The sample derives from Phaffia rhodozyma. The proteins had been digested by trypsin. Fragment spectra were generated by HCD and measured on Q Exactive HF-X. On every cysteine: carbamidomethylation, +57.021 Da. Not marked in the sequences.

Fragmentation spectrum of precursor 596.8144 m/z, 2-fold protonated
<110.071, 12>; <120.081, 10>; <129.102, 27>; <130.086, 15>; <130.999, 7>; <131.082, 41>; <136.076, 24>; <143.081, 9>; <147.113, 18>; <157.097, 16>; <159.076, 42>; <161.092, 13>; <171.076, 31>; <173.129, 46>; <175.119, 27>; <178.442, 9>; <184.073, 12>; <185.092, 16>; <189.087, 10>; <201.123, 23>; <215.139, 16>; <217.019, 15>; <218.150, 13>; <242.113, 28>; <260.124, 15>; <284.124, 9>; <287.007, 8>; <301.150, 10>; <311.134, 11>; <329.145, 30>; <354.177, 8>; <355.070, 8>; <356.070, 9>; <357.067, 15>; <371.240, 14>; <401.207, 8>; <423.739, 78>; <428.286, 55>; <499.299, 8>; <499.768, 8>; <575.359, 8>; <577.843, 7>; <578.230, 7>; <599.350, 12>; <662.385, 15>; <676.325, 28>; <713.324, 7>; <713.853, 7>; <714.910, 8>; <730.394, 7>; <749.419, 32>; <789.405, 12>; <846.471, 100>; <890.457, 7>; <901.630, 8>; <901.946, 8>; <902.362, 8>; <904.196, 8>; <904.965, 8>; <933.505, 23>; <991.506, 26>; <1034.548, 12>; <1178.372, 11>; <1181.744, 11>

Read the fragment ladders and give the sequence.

The precursor is at m/z 596.8144, its charge is 2+, and its neutral mass is 1191.614 Da.

From the C-terminus, the y series, with water plus one proton (19.018) as its origin:
y1 147.113: +128.095 = K
y2 218.150: +71.037 = A
y4 428.286: +210.136 = a gap that could be L/I + P
y5 575.359: +147.073 = F
y6 662.385: +87.026 = S
y7 749.419: +87.034 = S
y8 846.471: +97.052 = P
y9 933.505: +87.034 = S
y10 1034.548: +101.043 = T
Step from the last y ion to MH+: 158.07 = a gap that could be A + S, or G + T

From the N-terminus, the b series, with one proton (1.007) as its origin:
b2 159.076: +158.069 = a gap that could be A + S, or G + T
b3 260.124: +101.048 = T

Putting the steps together: (158.069 Da)TSPSSF(210.136 Da)AK. This is not a full sequence.

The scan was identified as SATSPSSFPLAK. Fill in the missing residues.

158.069 Da is SA, whose residues add up to 158.069.
210.136 Da is PL, whose residues add up to 210.137.
The peptide's calculated mass is 1191.614 Da.

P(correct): 99%
Ions assigned:
- imm F, 120.081
- y1-H2O, 129.102
- y1-NH3, 130.086
- a2, 131.082
- y1, 147.113
- internal SP-CO, 157.097
- b2, 159.076
- internal TS-CO, 161.092
- internal TS-H2O, 171.076
- internal SP, 185.092
- internal TS, 189.087
- y2-NH3, 201.123
- y2, 218.150
- b3-H2O, 242.113
- b3, 260.124
- b4-H2O, 329.145
- y8^2, 423.739
- y4, 428.286
- y5, 575.359
- y6, 662.385
- y7, 749.419
- y8, 846.471
- y9, 933.505
- y10, 1034.548